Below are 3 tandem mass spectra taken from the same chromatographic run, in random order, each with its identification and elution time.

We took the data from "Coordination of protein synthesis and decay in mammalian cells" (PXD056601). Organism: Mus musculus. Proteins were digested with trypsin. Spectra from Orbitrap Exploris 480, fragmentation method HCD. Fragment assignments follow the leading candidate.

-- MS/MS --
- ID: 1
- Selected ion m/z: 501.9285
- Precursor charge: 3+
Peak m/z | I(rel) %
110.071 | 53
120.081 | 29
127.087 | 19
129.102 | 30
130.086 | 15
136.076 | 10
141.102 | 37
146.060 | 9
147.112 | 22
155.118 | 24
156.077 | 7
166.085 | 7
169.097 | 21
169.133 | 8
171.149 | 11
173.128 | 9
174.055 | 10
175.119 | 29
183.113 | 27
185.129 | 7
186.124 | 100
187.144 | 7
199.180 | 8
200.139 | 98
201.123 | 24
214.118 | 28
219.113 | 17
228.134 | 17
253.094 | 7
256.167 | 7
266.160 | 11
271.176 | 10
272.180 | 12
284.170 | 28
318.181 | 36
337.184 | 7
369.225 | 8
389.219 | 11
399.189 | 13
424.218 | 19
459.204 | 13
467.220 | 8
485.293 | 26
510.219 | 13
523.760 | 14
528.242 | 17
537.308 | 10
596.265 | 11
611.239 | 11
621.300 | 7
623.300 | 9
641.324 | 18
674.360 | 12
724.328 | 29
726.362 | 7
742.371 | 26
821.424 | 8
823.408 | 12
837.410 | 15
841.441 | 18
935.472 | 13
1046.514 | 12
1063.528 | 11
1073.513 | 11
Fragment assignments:
immonium H: 110.07
immonium F: 120.08
y1-H2O: 129.10
y1-NH3: 130.09
y1: 147.11
y2++: 169.10
a2: 186.12
b2: 214.12
y2: 337.18
y3: 424.22
y8-NH3++: 523.76
y5: 674.36
y6: 821.42
y7: 935.47
y8: 1063.53
Call: NVNIQNFHISW(+3.99)K (probable)
Elution time: 97.8 minutes

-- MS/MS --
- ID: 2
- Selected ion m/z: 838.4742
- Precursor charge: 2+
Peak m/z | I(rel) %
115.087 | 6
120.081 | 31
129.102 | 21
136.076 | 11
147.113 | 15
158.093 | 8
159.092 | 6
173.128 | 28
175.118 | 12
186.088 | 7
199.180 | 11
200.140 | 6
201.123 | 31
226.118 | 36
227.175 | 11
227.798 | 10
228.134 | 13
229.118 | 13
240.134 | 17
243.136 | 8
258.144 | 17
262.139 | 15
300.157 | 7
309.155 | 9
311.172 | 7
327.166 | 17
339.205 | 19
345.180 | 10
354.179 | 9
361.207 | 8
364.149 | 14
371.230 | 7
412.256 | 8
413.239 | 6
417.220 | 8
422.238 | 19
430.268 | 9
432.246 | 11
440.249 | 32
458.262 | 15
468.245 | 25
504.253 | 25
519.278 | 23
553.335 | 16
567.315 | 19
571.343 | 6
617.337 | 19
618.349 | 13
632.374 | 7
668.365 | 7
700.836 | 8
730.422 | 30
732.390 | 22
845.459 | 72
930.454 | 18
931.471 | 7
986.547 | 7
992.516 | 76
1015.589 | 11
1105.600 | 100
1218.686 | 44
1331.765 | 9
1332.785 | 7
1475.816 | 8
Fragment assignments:
immonium F: 120.08
y1-NH3: 158.09
a2: 173.13
y1: 175.12
internal LI-CO: 199.18
b2: 201.12
internal LI: 227.18
internal DI: 229.12
b3-H2O: 240.13
b3: 258.14
b4-H2O: 327.17
b4: 345.18
internal LGSL: 371.23
y3: 417.22
a5: 430.27
b5-H2O: 440.25
b5: 458.26
y4: 504.25
b6-H2O: 553.34
b6: 571.34
y5: 617.34
y6: 730.42
y8: 992.52
y9: 1105.60
y10: 1218.69
y11: 1331.77
y13: 1475.82
Call: SLGSLILFDILSNQR (confident)
Elution time: 135.0 minutes

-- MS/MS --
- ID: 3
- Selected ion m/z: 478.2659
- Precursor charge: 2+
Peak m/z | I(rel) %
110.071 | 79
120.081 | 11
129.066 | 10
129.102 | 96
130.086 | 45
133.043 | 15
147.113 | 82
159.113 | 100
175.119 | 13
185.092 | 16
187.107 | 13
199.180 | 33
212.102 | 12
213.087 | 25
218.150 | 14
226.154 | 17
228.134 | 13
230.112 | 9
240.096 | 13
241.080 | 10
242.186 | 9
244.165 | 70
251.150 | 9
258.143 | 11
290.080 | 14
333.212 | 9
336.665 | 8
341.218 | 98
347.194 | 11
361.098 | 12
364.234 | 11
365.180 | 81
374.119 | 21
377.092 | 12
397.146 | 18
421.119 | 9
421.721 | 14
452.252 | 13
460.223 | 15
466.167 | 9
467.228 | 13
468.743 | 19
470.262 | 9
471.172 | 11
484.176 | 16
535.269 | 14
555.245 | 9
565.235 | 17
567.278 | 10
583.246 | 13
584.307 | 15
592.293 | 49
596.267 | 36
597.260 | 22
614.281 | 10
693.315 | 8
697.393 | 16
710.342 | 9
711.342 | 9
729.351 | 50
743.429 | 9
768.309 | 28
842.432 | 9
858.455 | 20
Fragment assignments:
immonium H: 110.07
y1-H2O: 129.10
y1-NH3: 130.09
y1: 147.11
a2: 199.18
y3: 333.21
b3: 364.23
y7++: 365.18
internal HGSD: 397.15
y8++: 421.72
y5: 535.27
y6: 592.29
b7: 710.34
y7-H2O: 711.34
y7: 729.35
y8: 842.43
Call: IIHGSDSVK (confident)
Elution time: 43.0 minutes